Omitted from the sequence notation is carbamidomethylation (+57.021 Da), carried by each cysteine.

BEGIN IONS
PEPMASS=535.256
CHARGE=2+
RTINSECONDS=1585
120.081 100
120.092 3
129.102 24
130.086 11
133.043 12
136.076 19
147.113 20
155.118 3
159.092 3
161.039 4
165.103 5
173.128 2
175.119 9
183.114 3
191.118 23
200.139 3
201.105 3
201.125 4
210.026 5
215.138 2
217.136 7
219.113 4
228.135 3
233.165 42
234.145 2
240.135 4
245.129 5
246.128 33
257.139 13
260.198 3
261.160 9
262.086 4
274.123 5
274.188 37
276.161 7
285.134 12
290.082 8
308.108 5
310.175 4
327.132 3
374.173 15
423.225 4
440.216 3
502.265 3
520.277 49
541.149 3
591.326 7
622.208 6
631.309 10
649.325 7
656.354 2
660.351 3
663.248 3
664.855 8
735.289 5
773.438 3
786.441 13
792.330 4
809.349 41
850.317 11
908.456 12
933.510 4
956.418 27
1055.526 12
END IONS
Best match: IFCEPFEK - secure
Mods: only the fixed ones | Explained intensity: 56% | Measured neutral mass: 1068.497 Da | Order taken from the database: F6-E7
Peak labels:
y(1)+: 147.113
y(3)+: 423.225
y(4)+: 520.277
y(5)+: 649.325
y(6)+: 809.349
y(7)+: 956.418
b(2)+: 261.160
y(1)-H2O+: 129.102
y(1)-NH3+: 130.086
y(4)-H2O+: 502.265
y(5)-H2O+: 631.309
y(6)-NH3+: 792.330
a(2)+: 233.165
internal PF-CO: 217.136
internal PF: 245.129
internal CE-CO: 262.086
internal CE: 290.082
internal FC: 308.108
internal EPF: 374.173
imm. F: 120.081
imm. C(cam): 133.043

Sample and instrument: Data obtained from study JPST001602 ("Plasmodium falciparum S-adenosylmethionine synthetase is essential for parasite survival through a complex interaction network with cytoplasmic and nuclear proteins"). The sample: organism: Plasmodium falciparum; strain: NF54; extract: streptavidin pull-down of biotinylated proteins; method: nanoLC-MS/MS Orbitrap Exploris 480 DDA positive mode. The digestion used trypsin. Ion dissociation was performed by HCD.